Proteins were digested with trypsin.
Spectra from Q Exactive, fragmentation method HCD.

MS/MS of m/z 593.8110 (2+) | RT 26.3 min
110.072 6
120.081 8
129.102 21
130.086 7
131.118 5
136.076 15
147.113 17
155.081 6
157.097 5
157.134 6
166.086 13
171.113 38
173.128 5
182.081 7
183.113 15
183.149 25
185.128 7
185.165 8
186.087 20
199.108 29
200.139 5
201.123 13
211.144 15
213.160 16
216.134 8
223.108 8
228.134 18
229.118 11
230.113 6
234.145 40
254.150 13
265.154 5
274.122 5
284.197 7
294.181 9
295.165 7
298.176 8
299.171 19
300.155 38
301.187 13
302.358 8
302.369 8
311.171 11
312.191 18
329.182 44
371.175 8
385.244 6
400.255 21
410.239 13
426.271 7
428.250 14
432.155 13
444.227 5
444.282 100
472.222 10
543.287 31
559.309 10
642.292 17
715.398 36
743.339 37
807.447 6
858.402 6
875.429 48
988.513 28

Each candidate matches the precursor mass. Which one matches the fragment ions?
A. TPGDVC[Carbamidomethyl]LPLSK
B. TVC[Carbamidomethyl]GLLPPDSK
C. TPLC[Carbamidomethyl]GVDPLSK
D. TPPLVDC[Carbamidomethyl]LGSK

Best fit: C

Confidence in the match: almost certain
Matched peaks: y1-H2O 129.102 | y1-NH3 130.086 | y1 147.113 | internal GV 157.097 | a2 171.113 | internal LS-CO 173.128 | internal LS-H2O 183.113 | internal PL-CO 183.149 | b2 199.108 | internal LS 201.123 | internal PL 211.144 | y2-H2O 216.134 | y2 234.145 | internal LC[Carbamidomethyl] 274.122 | a3 284.197 | b3-H2O 294.181 | internal PLS 298.176 | b3 312.191 | internal PLC[Carbamidomethyl] 371.175 | y4-H2O 426.271 | internal C[Carbamidomethyl]GVD 432.155 | a4 444.227 | y4 444.282 | b4 472.222 | y10++ 543.287 | y5 559.309 | internal PLC[Carbamidomethyl]GVD 642.292 | y7 715.398 | b7 743.339 | y8-NH3 858.402 | y8 875.429 | y9 988.513